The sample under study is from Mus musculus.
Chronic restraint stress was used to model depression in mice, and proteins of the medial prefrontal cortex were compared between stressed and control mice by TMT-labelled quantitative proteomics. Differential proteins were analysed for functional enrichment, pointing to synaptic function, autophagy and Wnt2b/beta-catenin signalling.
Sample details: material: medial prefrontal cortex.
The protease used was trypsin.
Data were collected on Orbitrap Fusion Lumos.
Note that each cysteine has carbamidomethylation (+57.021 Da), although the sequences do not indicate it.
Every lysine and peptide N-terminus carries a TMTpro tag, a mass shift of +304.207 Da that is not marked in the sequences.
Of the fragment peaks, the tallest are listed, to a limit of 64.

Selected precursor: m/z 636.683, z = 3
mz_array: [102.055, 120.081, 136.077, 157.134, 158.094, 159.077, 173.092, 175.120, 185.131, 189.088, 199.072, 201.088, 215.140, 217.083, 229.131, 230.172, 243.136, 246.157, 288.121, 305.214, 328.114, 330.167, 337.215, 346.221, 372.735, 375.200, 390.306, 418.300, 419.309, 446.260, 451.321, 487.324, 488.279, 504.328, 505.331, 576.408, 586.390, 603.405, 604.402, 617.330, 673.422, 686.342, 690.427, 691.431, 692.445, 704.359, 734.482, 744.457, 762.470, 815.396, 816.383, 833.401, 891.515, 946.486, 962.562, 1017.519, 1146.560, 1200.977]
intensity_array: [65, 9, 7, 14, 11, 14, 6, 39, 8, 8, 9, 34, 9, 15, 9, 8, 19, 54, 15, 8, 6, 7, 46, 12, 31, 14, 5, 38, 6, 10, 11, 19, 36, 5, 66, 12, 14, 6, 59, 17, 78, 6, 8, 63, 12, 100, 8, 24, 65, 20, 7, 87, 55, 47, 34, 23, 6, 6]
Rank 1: LSVSAEALESELEAR
Est. probability: 0.99
Theoretical neutral mass: 1907.0172 Da | Share of listed intensity explained: 84% | Bond coverage: 14 of 14 | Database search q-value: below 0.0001 | Source protein: Leucine-rich repeat-containing protein 58 (Lrrc58, Q3UGP9) | Species: Mus musculus
Annotated peaks: 175.120 y1 +R; 246.157 y2 +A; 375.200 y3 +E; 488.279 y4 +L; 617.330 y5 +E; 704.359 y6 +S; 833.401 y7 +E; 946.486 y8 +L; 1017.519 y9 +A; 1146.560 y10 +E; 418.300 b1 +L; 505.331 b2 +S; 604.402 b3 +V; 691.431 b4 +S; 762.470 b5 +A; 891.515 b6 +E; 158.094 y1-17; 229.131 y2-17; 686.342 y6-18; 815.396 y7-18; 816.383 y7-17; 487.324 b2-18; 586.390 b3-18; 673.422 b4-18; 744.457 b5-18; 390.306 a1; 576.408 a3; 157.134 int AL-28; 159.077 int SA; 173.092 int AE-28; 185.131 int AL; 189.088 int ES-28; 199.072 int ES-18; 201.088 int AE; 215.140 int LE-28; 217.083 int ES; 243.136 int LE; 288.121 int SAE; 330.167 int LES; 102.055 immonium E; 305.214 cleaved tag